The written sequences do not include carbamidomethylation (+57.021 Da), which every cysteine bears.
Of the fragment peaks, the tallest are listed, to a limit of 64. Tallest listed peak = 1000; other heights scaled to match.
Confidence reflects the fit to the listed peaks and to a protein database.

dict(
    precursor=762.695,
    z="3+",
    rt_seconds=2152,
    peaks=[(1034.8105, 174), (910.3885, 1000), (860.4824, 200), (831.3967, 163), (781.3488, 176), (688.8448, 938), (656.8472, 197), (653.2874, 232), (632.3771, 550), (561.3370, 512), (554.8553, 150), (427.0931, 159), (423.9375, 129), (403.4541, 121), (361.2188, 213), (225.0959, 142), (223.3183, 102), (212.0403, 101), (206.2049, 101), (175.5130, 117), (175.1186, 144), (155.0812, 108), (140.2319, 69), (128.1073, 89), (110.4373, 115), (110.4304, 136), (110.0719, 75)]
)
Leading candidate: HSLEADQEPGSQM(+15.99)VEASLSVR (0.90)
Bonds covered: 9 of 20
Observed mass: 2285.063 Da
Residues the ladder does not order: H1-S2, L3-D6, P9-M13, V14-E15, S17-L18, S19-V20
Fragment annotation: 110.0719: H immonium; 155.0812: int(PG); 175.1186: y1+; 225.0959: b2+; 361.2188: y3+; 561.3370: y5+; 632.3771: y6+; 653.2874: b6+; 656.8472: y13-CH4SO++; 688.8448: y13++; 781.3488: b7+; 860.4824: y8+; 910.3885: b8+

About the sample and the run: organism=Homo sapiens. Fragment ions were generated by HCD.